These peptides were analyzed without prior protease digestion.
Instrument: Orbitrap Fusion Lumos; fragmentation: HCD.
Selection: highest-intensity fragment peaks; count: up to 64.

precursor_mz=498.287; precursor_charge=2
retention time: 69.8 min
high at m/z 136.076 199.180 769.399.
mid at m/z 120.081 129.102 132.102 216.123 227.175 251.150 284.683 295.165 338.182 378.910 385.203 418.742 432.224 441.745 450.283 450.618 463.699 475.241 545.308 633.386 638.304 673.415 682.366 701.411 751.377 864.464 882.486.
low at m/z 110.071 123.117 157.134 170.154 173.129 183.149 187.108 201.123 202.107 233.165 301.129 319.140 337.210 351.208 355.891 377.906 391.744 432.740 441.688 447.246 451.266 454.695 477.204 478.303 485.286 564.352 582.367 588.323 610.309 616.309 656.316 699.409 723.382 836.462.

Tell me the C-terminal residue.
That is leucine or isoleucine (L/I).

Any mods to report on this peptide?
Nope.

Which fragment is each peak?
199.180 is a2; 136.076 is imm. Y; 769.399 is y6; 432.224 is y3; 701.411 is b6; 227.175 is b2; 475.241 is internal SHLH; 385.203 is y6++; 441.745 is y7++; 882.486 is y7; 295.165 is y2; 338.182 is internal LSH; 673.415 is a6; 251.150 is internal HL; 545.308 is y4; 864.464 is b7; 682.366 is y5; 132.102 is y1; 564.352 is b5; 173.129 is internal LS-CO; 110.071 is imm. H; 351.208 is b6++; 201.123 is internal LS; 301.129 is internal HY; 451.266 is b4; 432.740 is b7++

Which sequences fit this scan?
LLSHLHYL
Confidence: almost certain, 99%
Could also be: none

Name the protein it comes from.
Transcriptional regulator ERG (ERG, P11308), residues 188 to 195.

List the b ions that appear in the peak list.
b2, b4, b5, b6 and b7.